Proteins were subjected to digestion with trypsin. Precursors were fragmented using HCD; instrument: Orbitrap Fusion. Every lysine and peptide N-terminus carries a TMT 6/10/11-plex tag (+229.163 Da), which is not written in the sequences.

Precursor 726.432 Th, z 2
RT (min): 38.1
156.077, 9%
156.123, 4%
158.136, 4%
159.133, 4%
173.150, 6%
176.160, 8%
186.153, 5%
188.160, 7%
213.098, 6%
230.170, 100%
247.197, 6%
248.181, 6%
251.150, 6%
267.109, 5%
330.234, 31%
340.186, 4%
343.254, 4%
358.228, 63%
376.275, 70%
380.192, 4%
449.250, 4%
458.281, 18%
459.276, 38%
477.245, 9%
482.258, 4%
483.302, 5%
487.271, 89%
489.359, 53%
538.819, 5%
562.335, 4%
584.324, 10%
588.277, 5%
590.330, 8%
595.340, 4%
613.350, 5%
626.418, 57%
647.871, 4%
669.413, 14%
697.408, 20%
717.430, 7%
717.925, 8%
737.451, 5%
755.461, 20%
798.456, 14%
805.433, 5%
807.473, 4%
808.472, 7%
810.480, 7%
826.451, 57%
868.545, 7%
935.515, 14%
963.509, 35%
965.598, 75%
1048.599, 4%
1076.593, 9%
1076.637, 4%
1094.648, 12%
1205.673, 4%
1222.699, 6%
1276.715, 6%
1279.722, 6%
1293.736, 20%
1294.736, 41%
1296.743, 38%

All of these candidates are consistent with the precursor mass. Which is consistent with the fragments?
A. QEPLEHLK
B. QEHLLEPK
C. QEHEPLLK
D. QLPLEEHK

Choose A, QEPLEHLK. Matched b and y ions stand at 16 for A, 7 for B, 10 for C and 5 for D.

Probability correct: 99%
Assigned peaks: 230.170 is intact tag, 251.150 is internal HL, 267.109 is internal EH, 330.234 is a1, 340.186 is internal EPL, 358.228 is b1, 376.275 is y1, 380.192 is internal LEH, 459.276 is a2, 477.245 is internal PLEH, 482.258 is b6++, 483.302 is y6++, 487.271 is b2, 489.359 is y2, 538.819 is y7-H2O++, 584.324 is b3, 590.330 is internal PLEHL, 626.418 is y3, 669.413 is a4, 697.408 is b4, 717.430 is parent-H2O++, 717.925 is parent-NH3++, 737.451 is y4-H2O, 755.461 is y4, 798.456 is a5, 826.451 is b5, 868.545 is y5, 935.515 is a6, 963.509 is b6, 965.598 is y6, 1048.599 is a7, 1076.593 is b7, 1076.637 is y7-H2O, 1094.648 is y7